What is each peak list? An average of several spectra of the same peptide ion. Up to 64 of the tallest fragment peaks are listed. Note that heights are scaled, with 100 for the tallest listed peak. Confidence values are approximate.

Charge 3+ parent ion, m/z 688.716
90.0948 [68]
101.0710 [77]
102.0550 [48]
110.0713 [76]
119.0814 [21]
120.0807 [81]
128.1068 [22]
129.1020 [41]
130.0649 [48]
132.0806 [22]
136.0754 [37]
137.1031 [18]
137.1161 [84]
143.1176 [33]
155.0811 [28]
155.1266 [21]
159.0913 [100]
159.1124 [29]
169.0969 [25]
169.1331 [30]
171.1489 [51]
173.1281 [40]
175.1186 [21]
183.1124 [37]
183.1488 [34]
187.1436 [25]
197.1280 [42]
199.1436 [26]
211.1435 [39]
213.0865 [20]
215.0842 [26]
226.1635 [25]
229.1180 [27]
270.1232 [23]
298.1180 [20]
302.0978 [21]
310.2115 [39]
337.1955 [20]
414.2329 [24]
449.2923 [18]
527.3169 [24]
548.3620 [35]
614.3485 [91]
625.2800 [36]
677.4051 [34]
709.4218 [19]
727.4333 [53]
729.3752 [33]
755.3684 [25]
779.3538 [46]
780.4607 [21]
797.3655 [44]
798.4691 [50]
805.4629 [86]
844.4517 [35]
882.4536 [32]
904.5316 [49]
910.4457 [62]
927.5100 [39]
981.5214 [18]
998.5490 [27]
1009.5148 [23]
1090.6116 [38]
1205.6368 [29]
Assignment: IPVIAGTGANATAEAISLTQR[Label:13C(6)15N(4)]
Confidence in the match: 0.99
Modified residues: a heavy SILAC label on R21
Elemental formula: C82[13C]6H152N22[15N]4O30
Bonds covered: 11 of 20
Protein: 4-hydroxy-tetrahydrodipicolinate synthase (dapA, P0A6L2)
Organism: Escherichia coli
Fragment matches: 101.0710 -> immonium Q, 102.0550 -> immonium E, 183.1488 -> a_2, 211.1435 -> b_2, 310.2115 -> b_3, 414.2329 -> y_3, 527.3169 -> y_4, 614.3485 -> y_5, 709.4218 -> b_8, 727.4333 -> y_6, 780.4607 -> b_9, 798.4691 -> y_7, 927.5100 -> y_8, 981.5214 -> y_9-NH3, 998.5490 -> y_9

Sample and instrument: Sample species: Escherichia coli. The fragmentation method was HCD.